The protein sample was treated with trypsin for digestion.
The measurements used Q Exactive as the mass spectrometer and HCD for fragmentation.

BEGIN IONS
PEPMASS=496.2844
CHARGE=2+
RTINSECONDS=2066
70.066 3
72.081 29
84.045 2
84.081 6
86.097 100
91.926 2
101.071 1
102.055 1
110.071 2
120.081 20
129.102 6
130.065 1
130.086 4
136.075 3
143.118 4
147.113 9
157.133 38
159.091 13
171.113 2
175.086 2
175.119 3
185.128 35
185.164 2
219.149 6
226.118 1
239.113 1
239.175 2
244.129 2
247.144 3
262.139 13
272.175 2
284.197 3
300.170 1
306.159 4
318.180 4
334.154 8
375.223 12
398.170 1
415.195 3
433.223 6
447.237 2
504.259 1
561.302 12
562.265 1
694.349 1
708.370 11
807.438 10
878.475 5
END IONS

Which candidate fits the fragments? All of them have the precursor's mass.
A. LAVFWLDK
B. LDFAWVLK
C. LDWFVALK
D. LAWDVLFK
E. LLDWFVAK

A.

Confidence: secure, 99%
Peaks accounted for: 147.11 (y1), 262.14 (y2), 375.22 (y3), 561.30 (y4), 708.37 (y5), 807.44 (y6), 878.48 (y7), 185.13 (b2), 284.20 (b3), 129.10 (y1-18), 130.09 (y1-17), 244.13 (y2-18), 157.13 (a2), 143.12 (int(AV-28)), 171.11 (int(AV)), 219.15 (int(VF-28)), 247.14 (int(VF)), 272.18 (int(WL-28)), 300.17 (int(WL)), 306.16 (int(FW-28)), 318.18 (int(AVF)), 334.15 (int(FW)), 415.20 (int(WLD)), 433.22 (int(VFW)), 447.24 (int(FWL)), 504.26 (int(AVFW)), 562.27 (int(FWLD)), 72.08 (immonium V), 84.08 (immonium K-17), 86.10 (immonium L/I), 120.08 (immonium F), 159.09 (immonium W)